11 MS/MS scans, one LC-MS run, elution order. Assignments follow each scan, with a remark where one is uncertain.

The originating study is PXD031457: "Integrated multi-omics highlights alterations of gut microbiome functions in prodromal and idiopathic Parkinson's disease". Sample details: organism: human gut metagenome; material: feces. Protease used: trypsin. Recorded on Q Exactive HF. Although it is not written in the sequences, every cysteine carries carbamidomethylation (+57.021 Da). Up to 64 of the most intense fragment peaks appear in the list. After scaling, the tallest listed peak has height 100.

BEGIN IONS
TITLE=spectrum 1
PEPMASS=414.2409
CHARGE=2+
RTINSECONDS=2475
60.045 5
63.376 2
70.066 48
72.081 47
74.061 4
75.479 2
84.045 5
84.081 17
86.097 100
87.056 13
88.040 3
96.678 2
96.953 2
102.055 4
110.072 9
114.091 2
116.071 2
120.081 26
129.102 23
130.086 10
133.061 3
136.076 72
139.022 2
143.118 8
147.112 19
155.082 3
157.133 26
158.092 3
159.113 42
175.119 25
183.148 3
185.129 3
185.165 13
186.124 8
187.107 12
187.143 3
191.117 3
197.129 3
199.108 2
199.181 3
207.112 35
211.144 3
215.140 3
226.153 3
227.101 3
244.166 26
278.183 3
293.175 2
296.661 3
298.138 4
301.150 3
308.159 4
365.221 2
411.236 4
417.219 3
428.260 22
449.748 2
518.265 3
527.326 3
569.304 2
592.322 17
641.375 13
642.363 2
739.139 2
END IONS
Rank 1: SVNVPGVR
Estimated probability: 45%
Ions assigned: 60.05: a1, 70.07: P immonium, 72.08: V immonium, 87.06: N immonium, 158.09: y1-NH3, 159.11: a2, 175.12: y1, 187.11: b2, 301.15: b3, 411.24: y4-NH3, 428.26: y4, 527.33: y5, 641.38: y6

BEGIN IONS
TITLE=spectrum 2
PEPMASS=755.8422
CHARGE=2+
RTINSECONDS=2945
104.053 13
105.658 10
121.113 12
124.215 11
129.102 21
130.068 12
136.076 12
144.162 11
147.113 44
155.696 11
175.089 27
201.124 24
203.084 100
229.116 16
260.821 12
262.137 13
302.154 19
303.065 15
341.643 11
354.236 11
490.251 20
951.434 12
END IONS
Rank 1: MAVEETGM[Oxidation]GVVEDK
Estimated probability: 90%
Modifications: oxidation on M8; Elemental formula: C61H103N15O25S2; Bonds covered: 6 of 13; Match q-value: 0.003
Ions assigned: 104.05: M immonium, 129.10: y1-H2O, 147.11: y1, 175.09: a2, 201.12: internal VE-CO, 203.08: b2, 229.12: internal VE, 262.14: y2, 302.15: b3, 490.25: y4, 951.43: y9

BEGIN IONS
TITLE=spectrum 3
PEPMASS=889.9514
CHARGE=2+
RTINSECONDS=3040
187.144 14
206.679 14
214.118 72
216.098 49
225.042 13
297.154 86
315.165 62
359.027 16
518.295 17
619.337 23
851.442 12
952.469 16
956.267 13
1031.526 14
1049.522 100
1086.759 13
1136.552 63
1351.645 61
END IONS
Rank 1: VNTISQSPTMTTAGSGVK
Estimated probability: 99%
Modifications: none; Elemental formula: C73H127N21O28S; Bonds covered: 8 of 17; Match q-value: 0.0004
Ions assigned: 214.12: b2, 216.10: internal NT, 297.15: b3-H2O, 315.17: b3, 518.30: y6, 619.34: y7, 952.47: y10, 1031.53: y11-H2O, 1049.52: y11, 1136.55: y12, 1351.65: y14

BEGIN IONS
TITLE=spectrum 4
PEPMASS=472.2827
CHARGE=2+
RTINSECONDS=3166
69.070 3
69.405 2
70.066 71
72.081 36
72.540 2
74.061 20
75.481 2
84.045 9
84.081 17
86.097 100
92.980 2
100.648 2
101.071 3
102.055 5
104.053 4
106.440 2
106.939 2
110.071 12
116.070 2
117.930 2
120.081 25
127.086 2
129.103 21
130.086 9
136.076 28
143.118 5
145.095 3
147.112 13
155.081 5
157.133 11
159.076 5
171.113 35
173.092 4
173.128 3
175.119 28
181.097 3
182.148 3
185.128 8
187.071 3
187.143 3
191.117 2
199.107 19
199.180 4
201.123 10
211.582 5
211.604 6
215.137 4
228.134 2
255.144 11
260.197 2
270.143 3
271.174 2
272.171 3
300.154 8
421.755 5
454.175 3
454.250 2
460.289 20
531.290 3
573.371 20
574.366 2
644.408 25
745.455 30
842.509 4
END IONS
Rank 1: TPTALALTR
Estimated probability: 90%
Modifications: none; Elemental formula: C41H74N12O13; Bonds covered: 6 of 8; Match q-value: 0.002
Ions assigned: 70.07: P immonium, 74.06: a1, 86.10: L/I immonium, 145.10: internal TA-CO, 155.08: internal TA-H2O, 157.13: internal AL-CO, 171.11: a2, 173.09: internal TA, 175.12: y1, 181.10: b2-H2O, 185.13: internal AL, 187.14: internal LT-CO, 199.11: b2, 215.14: internal LT, 270.14: internal PTA, 300.15: b3, 421.76: y8(2+), 460.29: y4, 573.37: y5, 644.41: y6, 745.46: y7, 842.51: y8

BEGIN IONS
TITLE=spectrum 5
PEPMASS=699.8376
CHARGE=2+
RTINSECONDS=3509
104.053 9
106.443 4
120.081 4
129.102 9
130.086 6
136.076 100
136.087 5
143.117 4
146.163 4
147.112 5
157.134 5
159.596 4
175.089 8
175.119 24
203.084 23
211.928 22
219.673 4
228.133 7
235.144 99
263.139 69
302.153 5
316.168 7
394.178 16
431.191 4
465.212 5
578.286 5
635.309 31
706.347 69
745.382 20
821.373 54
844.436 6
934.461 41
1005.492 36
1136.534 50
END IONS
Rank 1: YVMALDAGTTSNR
Estimated probability: 99%
Modifications: none; Elemental formula: C58H95N17O21S; Bonds covered: 7 of 12; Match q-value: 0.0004
Ions assigned: 104.05: M immonium, 136.08: Y immonium, 175.09: internal MA-CO, 175.12: y1, 203.08: internal MA, 235.14: a2, 263.14: b2, 302.15: internal VMA, 316.17: internal MAL, 394.18: b3, 465.21: b4, 578.29: y5, 635.31: y6, 706.35: y7, 821.37: b8, 934.46: y9, 1005.49: y10, 1136.53: y11

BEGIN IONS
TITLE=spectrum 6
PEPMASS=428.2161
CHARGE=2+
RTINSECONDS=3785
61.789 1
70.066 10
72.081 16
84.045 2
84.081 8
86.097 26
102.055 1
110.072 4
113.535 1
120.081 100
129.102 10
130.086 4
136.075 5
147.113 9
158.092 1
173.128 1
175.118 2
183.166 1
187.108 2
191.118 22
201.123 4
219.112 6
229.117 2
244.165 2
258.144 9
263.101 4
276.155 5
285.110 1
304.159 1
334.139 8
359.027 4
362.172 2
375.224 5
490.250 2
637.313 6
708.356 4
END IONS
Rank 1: FADFVEK
Estimated probability: 90%
Modifications: none; Elemental formula: C41H58N8O12; Bonds covered: 6 of 6; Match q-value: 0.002
Ions assigned: 72.08: V immonium, 84.05: E-H2O immonium, 84.08: K-NH3 immonium, 102.06: E immonium, 120.08: F immonium, 129.10: y1-H2O, 130.09: y1-NH3, 147.11: y1, 191.12: a2, 201.12: internal VE-CO, 219.11: b2, 229.12: internal VE, 258.14: y2-H2O, 263.10: internal DF, 276.16: y2, 334.14: b3, 362.17: internal DFV, 375.22: y3, 637.31: y5, 708.36: y6

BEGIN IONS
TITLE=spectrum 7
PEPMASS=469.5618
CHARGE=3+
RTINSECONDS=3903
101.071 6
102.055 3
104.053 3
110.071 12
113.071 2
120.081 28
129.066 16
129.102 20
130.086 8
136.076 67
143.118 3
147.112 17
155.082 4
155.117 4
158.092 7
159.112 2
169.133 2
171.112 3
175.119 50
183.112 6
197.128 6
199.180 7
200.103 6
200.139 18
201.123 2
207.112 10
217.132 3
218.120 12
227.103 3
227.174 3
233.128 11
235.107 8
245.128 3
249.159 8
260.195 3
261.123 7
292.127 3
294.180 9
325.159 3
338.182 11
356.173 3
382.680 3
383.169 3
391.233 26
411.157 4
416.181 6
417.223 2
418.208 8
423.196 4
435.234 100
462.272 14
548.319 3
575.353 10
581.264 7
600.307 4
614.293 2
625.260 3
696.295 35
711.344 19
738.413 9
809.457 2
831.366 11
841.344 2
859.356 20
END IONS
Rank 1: none found

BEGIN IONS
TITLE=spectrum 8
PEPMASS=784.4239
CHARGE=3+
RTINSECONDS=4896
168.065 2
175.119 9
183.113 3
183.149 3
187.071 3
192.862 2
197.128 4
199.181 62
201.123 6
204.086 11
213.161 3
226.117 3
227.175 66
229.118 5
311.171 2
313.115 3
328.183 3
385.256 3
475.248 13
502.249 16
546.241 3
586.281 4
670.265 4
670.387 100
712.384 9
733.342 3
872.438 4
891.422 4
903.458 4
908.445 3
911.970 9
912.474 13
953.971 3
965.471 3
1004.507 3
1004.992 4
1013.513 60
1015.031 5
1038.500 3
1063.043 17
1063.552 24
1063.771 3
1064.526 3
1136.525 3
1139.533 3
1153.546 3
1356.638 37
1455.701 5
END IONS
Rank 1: no peptide assigned

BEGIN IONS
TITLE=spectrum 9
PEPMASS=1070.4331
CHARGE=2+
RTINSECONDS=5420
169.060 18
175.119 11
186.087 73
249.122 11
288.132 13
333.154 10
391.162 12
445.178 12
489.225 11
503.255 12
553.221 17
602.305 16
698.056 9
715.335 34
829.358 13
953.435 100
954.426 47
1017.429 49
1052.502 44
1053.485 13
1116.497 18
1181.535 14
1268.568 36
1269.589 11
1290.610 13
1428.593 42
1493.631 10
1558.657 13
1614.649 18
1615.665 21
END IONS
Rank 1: ANFEGECSEVGMYLCM[Oxidation]AR
Estimated probability: 90%
Modifications: oxidation on M16; Elemental formula: C87H134N24O31S4; Bonds covered: 7 of 17; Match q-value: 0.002
Ions assigned: 169.06: b2-NH3, 175.12: y1, 186.09: b2, 333.15: b3, 391.16: internal NFE, 489.23: y4-CH4SO, 553.22: y4, 602.31: y5-CH4SO, 829.36: y6, 953.44: y8-CH4SO, 1017.43: y8, 1052.50: y9-CH4SO, 1116.50: y9, 1181.54: y10-CH4SO, 1268.57: y11-CH4SO

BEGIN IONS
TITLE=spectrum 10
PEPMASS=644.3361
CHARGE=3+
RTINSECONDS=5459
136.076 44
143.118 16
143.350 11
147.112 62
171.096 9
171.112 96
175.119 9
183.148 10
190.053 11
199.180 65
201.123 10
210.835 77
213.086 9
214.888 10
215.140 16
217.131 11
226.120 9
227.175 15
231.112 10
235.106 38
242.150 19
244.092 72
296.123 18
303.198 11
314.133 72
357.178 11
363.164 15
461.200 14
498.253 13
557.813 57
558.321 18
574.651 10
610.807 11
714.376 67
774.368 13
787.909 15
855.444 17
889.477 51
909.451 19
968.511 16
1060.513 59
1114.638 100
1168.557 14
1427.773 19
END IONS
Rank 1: IGADFPTDPKEQLMGAIK
Estimated probability: 90%
Modifications: none; Elemental formula: C86H139N21O27S; Bonds covered: 8 of 17; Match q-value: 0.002
Ions assigned: 143.12: a2, 147.11: y1, 171.11: b2, 213.09: internal DP, 242.15: b3, 244.09: internal GAD, 296.12: internal PTD-H2O, 314.13: internal PTD, 357.18: b4, 461.20: internal DFPT, 557.81: y10(2+), 714.38: y13(2+), 787.91: y14(2+), 889.48: y8, 909.45: y17(2+), 1114.64: y10, 1427.77: y13

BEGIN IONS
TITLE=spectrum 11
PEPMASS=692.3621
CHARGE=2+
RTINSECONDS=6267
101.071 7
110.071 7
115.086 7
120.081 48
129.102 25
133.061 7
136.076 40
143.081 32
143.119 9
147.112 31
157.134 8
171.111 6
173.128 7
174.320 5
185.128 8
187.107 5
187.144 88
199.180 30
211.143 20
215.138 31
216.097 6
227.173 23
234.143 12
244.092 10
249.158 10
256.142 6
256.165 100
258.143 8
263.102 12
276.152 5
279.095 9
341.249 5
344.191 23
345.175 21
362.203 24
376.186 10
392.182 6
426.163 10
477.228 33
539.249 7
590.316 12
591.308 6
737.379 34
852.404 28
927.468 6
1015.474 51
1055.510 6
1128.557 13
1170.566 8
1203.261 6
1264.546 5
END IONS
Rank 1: no peptide assigned